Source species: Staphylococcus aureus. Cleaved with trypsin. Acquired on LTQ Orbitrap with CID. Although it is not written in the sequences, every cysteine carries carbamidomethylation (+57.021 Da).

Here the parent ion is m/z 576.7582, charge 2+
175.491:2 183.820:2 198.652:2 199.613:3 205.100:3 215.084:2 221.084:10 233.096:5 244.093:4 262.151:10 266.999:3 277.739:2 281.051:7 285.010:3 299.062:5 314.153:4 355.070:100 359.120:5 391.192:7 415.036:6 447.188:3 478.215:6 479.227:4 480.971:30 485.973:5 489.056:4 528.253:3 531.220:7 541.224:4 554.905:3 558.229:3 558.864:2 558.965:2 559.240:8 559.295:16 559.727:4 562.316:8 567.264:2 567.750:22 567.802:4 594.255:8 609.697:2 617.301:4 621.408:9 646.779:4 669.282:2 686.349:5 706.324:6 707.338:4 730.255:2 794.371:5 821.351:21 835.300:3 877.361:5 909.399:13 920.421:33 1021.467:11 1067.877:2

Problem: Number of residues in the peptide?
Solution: The peptide is 10 residues long.

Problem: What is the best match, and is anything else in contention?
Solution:
- MTVDEVSDEK	high, 99%

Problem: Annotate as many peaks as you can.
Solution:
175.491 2 unknown
183.820 2 unknown
198.652 2 unknown
199.613 3 unknown
205.100 3 a2
215.084 2 b2-H2O
221.084 10 unknown
233.096 5 b2
244.093 4 unknown
262.151 10 unknown
266.999 3 unknown
277.739 2 unknown
281.051 7 unknown
285.010 3 unknown
299.062 5 unknown
314.153 4 b3-H2O
355.070 100 unknown
359.120 5 unknown
391.192 7 unknown
415.036 6 unknown
447.188 3 b4
478.215 6 y4
479.227 4 unknown
480.971 30 unknown
485.973 5 unknown
489.056 4 unknown
528.253 3 unknown
531.220 7 unknown
541.224 4 unknown
554.905 3 unknown
558.229 3 unknown
558.864 2 unknown
558.965 2 unknown
559.240 8 unknown
559.295 16 unknown
559.727 4 unknown
562.316 8 unknown
567.264 2 unknown
567.750 22 parent-H2O^2+
567.802 4 unknown
594.255 8 unknown
609.697 2 unknown
617.301 4 unknown
621.408 9 unknown
646.779 4 unknown
669.282 2 unknown
686.349 5 unknown
706.324 6 y6
707.338 4 unknown
730.255 2 unknown
794.371 5 unknown
821.351 21 y7
835.300 3 unknown
877.361 5 b8
909.399 13 unknown
920.421 33 y8
1021.467 11 y9
1067.877 2 unknown

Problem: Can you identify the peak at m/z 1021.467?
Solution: m/z 1021.467, ion y9, the last 9 residues (TVDEVSDEK), charge 1+.

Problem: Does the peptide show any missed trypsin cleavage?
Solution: It has none.